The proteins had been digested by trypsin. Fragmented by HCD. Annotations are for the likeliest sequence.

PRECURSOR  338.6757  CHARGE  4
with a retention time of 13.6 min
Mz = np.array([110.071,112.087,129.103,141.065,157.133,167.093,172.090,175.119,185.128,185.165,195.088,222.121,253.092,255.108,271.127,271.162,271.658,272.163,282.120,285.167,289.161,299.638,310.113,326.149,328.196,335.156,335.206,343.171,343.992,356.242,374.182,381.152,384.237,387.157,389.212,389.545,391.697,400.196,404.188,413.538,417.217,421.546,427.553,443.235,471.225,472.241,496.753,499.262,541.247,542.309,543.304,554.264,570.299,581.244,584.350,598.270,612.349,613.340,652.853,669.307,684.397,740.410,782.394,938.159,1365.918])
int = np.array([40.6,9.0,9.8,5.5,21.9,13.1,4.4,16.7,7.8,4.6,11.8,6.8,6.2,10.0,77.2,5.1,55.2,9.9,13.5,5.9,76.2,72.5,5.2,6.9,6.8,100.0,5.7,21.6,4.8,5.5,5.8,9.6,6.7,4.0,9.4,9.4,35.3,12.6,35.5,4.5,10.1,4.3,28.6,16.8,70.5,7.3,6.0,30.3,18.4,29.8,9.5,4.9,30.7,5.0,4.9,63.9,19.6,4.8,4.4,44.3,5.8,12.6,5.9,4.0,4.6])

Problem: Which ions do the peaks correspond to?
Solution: y1 +R (175.119) | y2 +N (289.161) | y3 +D (404.188) | y4 +H (541.247) | y4++ (271.127) | y5 +G (598.270) | y5++ (299.638) | y6 +A (669.307) | y6++ (335.156) | y7 +L (782.394) | y7++ (391.697) | y11+++ (389.212) | y12+++ +D (427.553) | b3 +ADR (343.171) | b3++ (172.090) | b5 +AG (471.225) | b6 +V (570.299) | y3-NH3 (387.157) | y5-NH3 (581.244) | y10-NH3++ (496.753) | b3-NH3 (326.149) | a5 (443.235) | internal LA-CO (157.133) | internal GH-CO (167.093) | internal LA (185.128) | internal GH (195.088) | internal HD (253.092) | internal RAG (285.167) | internal GHD (310.113) | internal AGHD (381.152) | internal RAGV (384.237) | internal DRAG (400.196) | imm(H) (110.071) | imm(R-NH3) (112.087) | y11+++ isotope (389.545)

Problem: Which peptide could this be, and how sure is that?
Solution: ADRAGVLAGHDNR (0.99)

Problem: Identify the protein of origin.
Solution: Guanine nucleotide-binding protein G(I)/G(S)/G(T) subunit beta-1 (GNB1, P62873, Homo sapiens), residues 302 to 314; it is shared, with other genes numbering 1.

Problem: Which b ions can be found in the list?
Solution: b3, b5 and b6.

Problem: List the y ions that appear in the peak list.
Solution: y1, y2, y3, y4, y5, y6, y7, y11 and y12.

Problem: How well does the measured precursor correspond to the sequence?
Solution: From the calculated m/z, 338.6761, an error of -1.2 ppm follows.